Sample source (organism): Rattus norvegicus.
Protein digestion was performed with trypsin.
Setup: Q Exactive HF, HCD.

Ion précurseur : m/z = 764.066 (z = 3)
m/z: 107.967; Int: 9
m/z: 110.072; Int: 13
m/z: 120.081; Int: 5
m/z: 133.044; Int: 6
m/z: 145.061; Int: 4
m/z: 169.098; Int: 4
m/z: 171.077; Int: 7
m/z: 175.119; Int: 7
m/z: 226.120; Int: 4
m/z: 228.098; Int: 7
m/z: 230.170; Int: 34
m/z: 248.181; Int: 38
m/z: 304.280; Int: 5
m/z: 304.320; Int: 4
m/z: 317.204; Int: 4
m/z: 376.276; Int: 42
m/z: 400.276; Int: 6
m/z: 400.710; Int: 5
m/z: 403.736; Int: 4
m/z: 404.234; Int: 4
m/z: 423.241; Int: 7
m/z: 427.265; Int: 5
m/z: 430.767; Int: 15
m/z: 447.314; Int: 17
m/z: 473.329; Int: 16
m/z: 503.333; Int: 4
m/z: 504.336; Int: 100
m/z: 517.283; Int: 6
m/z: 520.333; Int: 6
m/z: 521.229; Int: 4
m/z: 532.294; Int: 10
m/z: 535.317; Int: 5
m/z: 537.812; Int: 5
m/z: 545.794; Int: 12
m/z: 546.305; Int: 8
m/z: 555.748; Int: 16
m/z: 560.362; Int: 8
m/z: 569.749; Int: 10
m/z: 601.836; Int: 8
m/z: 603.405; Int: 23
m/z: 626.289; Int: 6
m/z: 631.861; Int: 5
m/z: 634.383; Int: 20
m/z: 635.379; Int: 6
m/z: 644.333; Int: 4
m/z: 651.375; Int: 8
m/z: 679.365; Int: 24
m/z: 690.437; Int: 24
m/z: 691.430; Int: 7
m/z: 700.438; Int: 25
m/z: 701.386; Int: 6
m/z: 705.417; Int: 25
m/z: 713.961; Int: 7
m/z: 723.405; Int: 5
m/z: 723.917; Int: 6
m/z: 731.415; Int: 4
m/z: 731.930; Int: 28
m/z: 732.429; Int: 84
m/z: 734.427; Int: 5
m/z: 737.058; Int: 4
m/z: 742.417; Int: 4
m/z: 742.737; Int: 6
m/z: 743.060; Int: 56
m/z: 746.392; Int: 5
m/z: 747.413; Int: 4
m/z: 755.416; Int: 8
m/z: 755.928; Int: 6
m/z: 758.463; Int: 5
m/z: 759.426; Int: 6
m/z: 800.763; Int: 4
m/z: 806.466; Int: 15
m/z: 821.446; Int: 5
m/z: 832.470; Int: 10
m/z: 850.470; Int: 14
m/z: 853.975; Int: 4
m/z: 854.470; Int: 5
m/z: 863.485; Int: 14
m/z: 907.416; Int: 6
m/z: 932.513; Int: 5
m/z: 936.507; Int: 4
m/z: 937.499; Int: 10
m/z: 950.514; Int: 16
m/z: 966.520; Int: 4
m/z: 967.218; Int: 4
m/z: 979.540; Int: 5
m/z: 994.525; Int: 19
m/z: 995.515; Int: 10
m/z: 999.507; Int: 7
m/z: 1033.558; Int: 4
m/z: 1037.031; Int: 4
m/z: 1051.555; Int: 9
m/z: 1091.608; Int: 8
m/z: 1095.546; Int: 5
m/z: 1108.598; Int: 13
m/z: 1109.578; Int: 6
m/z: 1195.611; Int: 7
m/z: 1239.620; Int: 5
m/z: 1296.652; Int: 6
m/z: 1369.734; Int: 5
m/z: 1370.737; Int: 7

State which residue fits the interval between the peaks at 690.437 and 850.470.
The gap amounts to 160.033; the matching residue is cysteine (C) with carbamidomethylation at residue mass 160.031.

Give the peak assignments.
376.276 y1; 447.314 y2; 504.336 y3; 603.405 y4; 690.437 y5; 850.470 y6; 937.499 y7; 994.525 y8; 1239.620 y11; 535.317 b3; 634.383 b4; 705.417 b5; 806.466 b6; 863.485 b7; 950.514 b8; 1051.555 b9; 1108.598 b10; 1195.611 b11; 1296.652 b12; 832.470 y6-H2O; 932.513 b8-H2O; 1033.558 b9-H2O; 120.081 F immonium; 133.044 C(cam) immonium; 230.170 cleaved tag

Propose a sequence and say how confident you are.
#1 [TMT6plex]-FTGVATGSTGSTGSC[Carbamidomethyl]SVGAK[TMT6plex] (99%)

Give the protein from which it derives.
Tousled-like kinase 1 (Tlk1, A0A096MJL4), residues 67 to 86; number of other genes with the same peptide: 1.

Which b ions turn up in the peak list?
b3, b4, b5, b6, b7, b8, b9, b10, b11 and b12.